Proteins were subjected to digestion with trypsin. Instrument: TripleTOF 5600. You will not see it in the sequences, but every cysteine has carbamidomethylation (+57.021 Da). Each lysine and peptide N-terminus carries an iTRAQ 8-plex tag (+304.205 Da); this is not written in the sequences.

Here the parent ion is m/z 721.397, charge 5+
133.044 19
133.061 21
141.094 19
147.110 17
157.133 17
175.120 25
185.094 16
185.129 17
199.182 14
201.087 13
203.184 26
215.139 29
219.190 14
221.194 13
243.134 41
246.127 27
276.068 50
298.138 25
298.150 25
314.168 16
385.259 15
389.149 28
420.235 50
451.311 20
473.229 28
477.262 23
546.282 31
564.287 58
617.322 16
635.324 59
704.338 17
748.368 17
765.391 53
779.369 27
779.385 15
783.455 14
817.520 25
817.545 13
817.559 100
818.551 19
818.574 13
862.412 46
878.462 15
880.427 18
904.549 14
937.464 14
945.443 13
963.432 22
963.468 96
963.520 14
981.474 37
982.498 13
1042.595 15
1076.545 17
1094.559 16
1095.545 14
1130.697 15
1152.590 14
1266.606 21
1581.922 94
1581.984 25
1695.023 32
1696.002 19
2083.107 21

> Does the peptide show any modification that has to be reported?
None.

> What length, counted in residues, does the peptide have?
Residue count: 28.

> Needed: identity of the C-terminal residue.
R, that is, arginine.

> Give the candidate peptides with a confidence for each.
DGSASGTTLLEALDCILPPTRPTDKPLR [confident]

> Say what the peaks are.
imm C(cam): 133.044
int AL-CO: 157.133
y(1)+: 175.120
int AL: 185.129
int EA: 201.087
int TL: 215.139
int LE: 243.134
int LEA: 314.168
y(3)+: 385.259
int LDC: 389.149
b(1)+: 420.235
b(2)+: 477.262
b(3)-H2O+: 546.282
b(3)+: 564.287
b(4)-H2O+: 617.322
b(4)+: 635.324
b(6)+: 779.385
y(4)+: 817.559
b(7)-H2O+: 862.412
b(7)+: 880.427
y(13)++: 904.549
b(8)-H2O+: 963.468
b(8)+: 981.474
b(9)-H2O+: 1076.545
b(9)+: 1094.559
y(7)+: 1130.697
y(11)+: 1581.922
y(12)+: 1695.023

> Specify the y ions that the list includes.
y1, y3, y4, y7, y11, y12 and y13.

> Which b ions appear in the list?
b1, b2, b3, b4, b6, b7, b8 and b9.